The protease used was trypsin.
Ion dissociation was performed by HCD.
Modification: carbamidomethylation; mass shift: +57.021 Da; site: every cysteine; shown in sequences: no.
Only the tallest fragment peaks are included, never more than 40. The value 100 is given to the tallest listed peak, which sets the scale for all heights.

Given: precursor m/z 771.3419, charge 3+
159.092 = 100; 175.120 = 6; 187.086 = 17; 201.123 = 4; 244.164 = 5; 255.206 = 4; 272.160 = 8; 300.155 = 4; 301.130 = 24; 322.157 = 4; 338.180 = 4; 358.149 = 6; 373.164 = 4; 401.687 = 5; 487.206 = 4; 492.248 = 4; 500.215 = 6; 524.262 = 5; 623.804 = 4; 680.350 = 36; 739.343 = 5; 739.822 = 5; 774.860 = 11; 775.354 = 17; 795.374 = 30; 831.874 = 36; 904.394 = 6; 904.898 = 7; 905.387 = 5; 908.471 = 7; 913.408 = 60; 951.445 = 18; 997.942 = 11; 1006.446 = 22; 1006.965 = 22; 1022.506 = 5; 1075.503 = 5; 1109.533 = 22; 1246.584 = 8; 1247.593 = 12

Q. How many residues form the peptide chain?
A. 19 residues long.

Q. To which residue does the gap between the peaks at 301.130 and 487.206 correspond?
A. gap=186.076; residue=tryptophan (W); residue mass=186.079

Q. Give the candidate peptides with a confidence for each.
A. GGWWYNACAHSNLN(deam)GVWYR, 99%

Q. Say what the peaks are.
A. 159.092: imm(W) | 913.408: y15^2 | 680.350: y5 | 831.874: y14^2 | 795.374: y6 | 301.130: b3 | 1006.446: y16^2 | 1109.533: y9 | 775.354: y13^2 M+1 | 774.860: y13^2 | 997.942: y16-NH3^2 | 1246.584: y10 | 904.898: y15-NH3^2 | 908.471: y7 | 175.120: y1 | 904.394: y15-H2O^2 | 524.262: y3 | 1022.506: y8 | 739.343: y12^2 | 487.206: b4 | 623.804: y10^2 | 373.164: WW internal | 338.180: y2

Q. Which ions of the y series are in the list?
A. y1, y2, y3, y5, y6, y7, y8, y9, y10, y12, y13, y14, y15 and y16.

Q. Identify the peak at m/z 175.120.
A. mz=175.120; ion=y1; description=the last residue (R), charge 1+